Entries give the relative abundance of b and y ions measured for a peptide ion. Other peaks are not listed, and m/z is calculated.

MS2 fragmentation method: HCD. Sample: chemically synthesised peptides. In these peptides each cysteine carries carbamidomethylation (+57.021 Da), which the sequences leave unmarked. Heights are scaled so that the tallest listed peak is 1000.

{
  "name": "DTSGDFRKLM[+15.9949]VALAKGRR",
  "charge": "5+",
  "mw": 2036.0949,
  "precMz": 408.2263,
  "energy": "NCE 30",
  "masses": [175.119, 194.624, 217.082, 234.157, 257.836, 258.672, 294.190, 331.220, 339.871, 350.732, 361.135, 377.566, 386.251, 388.242, 435.785, 509.303, 516.336, 521.321, 559.663, 565.845, 578.670, 587.374, 607.681, 700.458],
  "heights": [448, 49, 438, 13, 26, 94, 289, 18, 16, 683, 30, 42, 1000, 184, 743, 239, 94, 542, 310, 46, 448, 81, 200, 30],
  "ion": ["y1+", "y3++", "b2+", "y6+++", "y7+++", "y4++", "y5++", "y2+", "y9+++", "y6++", "b4+", "y10+++", "y7++", "y3+", "y8++", "y9++", "y4+", "y13+++", "y14+++", "y10++", "y15+++", "y5+", "y16+++", "y6+"]
}

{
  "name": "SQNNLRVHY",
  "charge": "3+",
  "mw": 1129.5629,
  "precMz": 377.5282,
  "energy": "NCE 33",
  "masses": [182.081, 216.098, 319.140, 344.200, 401.222, 418.208, 458.243, 574.310, 687.394, 713.369, 801.437, 915.480],
  "heights": [1000, 323, 832, 75, 351, 132, 289, 421, 428, 77, 349, 87],
  "ion": ["y1+", "b2+", "y2+", "y5++", "y6++", "y3+", "y7++", "y4+", "y5+", "b6+", "y6+", "y7+"]
}

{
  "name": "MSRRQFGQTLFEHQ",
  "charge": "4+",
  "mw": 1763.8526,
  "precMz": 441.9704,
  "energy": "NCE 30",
  "masses": [147.076, 280.627, 284.135, 288.482, 330.174, 331.168, 337.169, 364.850, 403.708, 413.178, 432.219, 464.234, 496.248, 546.772, 560.246, 603.314, 673.330],
  "heights": [349, 82, 635, 9, 19, 17, 21, 20, 36, 192, 170, 32, 818, 1000, 902, 84, 49],
  "ion": ["y1+", "y4++", "y2+", "b7+++", "b5++", "b8+++", "y5++", "b9+++", "b6++", "y3+", "b7++", "y11+++", "b8++", "b9++", "y4+", "b10++", "y5+"]
}